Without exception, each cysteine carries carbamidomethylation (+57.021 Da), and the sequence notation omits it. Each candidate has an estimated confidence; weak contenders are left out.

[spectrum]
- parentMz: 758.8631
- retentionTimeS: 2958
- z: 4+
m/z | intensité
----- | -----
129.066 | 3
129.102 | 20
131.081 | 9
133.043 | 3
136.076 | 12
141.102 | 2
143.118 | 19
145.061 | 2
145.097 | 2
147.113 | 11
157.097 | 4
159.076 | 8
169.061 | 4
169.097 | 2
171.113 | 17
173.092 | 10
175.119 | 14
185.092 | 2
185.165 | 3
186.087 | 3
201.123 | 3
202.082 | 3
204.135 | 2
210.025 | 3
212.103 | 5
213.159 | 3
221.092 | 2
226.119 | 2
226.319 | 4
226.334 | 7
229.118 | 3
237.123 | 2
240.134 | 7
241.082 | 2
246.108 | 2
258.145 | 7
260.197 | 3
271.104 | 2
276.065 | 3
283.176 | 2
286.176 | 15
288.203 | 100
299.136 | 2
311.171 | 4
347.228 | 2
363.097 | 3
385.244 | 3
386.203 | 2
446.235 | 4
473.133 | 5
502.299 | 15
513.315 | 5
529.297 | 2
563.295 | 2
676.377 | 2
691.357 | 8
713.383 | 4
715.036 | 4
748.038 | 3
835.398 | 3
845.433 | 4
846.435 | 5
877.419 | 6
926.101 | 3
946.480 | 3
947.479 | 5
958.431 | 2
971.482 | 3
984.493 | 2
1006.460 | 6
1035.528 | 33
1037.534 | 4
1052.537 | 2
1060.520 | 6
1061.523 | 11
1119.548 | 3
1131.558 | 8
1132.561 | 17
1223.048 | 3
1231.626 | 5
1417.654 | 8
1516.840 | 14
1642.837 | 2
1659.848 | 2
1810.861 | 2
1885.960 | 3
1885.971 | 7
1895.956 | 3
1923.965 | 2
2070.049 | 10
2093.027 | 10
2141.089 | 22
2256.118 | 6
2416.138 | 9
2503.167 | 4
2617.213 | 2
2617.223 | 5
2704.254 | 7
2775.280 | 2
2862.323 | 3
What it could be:
#1 VASASGGSCDAPSPFNHRPGRPYCPFIK [0.90]
PTMs: only the fixed ones
Error: +1.7 ppm
Share of listed intensity explained: 33%
Bond coverage: 13 of 27
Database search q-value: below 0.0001
Protein: Drebrin (Dbn1, Q07266)
Position in protein: 300-327
Fragment assignments: 1035.528 (y17^2) | 2141.089 (y18) | 129.102 (y1-18) | 143.118 (a2) | 171.113 (b2) | 136.076 (imm Y) | 147.113 (y1) | 2070.049 (y17) | 2416.138 (y20) | 240.134 (b3-18) | 2704.254 (y24) | 258.145 (b3) | 2256.118 (y19) | 2617.223 (y23) | 2503.167 (y21) | 311.171 (b4-18) | 260.197 (y2) | 1119.548 (y19-18^2) | 363.097 (int SCD) | 133.043 (imm C(cam)) | 1885.960 (y15) | 202.082 (int SGG) | 2862.323 (y26) | 204.135 (y3^2) | 2775.280 (y25) | 246.108 (int SAS)

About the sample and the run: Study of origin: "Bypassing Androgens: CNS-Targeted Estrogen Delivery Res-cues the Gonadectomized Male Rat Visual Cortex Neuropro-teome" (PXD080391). Sample organism: Rattus norvegicus. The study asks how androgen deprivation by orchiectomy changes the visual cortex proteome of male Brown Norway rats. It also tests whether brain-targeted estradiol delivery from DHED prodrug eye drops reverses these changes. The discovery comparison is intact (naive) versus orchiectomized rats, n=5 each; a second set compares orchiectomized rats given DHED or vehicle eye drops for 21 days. Sample details: strain: Brown Norway; material: visual cortex. Proteins were subjected to digestion with trypsin. The instrument used was Orbitrap Exploris 480.